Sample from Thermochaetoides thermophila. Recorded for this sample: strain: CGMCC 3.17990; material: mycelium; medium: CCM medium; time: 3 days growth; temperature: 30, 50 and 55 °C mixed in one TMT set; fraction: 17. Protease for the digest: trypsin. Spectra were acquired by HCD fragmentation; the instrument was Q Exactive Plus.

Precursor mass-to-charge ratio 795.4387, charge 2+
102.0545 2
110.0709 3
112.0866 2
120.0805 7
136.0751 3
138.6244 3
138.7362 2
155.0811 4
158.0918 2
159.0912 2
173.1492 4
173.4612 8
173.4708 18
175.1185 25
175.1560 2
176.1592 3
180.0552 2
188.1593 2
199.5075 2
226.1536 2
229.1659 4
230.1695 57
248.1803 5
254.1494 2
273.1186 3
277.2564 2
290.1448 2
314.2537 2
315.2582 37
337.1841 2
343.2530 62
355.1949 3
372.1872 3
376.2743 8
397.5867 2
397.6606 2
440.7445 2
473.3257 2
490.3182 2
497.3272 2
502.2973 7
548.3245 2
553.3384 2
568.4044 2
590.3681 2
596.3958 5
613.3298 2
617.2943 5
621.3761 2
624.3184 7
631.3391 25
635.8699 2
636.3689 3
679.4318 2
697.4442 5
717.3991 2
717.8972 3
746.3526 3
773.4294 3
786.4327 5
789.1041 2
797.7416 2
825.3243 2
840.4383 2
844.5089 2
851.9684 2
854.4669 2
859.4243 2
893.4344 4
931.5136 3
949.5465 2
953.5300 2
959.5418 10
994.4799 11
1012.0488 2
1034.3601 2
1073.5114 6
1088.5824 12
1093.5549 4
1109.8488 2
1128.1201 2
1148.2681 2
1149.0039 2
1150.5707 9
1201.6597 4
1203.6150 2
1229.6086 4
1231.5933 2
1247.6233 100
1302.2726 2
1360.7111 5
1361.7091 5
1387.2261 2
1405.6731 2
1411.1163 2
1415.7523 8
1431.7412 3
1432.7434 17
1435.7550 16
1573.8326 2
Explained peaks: y1 (175.1185), y2 (290.1448), y4 (502.2973), y5 (631.3391), y7 (893.4344), y8 (994.4799), y9 (1093.5549), y10 (1150.5707), y11 (1247.6233), y11^2 (624.3184), b1 (343.2530), b3 (497.3272), b4 (596.3958), b5 (697.4442), b6 (844.5089), b7 (959.5418), b8 (1088.5824), b9 (1201.6597), b11 (1415.7523), y1-NH3 (158.0918), y2-NH3 (273.1186), y3-NH3 (372.1872), y5-H2O (613.3298), y11-H2O (1229.6086), b5-H2O (679.4318), a1 (315.2582), a4 (568.4044), precursor-H2O^2 (786.4327), PG internal (155.0811), PGV internal (254.1494), PGVT internal (355.1949), PGVTFD internal (617.2943), E immonium (102.0545), R-NH3 immonium (112.0866), F immonium (120.0805), intact tag (230.1695)
Interpretation: [TMT6plex]-LPGVTFDELVDR
Match probability: 0.99
Modified residues: a TMT 6/10/11-plex tag on the N-terminus; Chemical formula: C69[13C]4H117N16[15N]O22; Precursor mass error: -2.2 ppm; Measured neutral mass: 1588.863 Da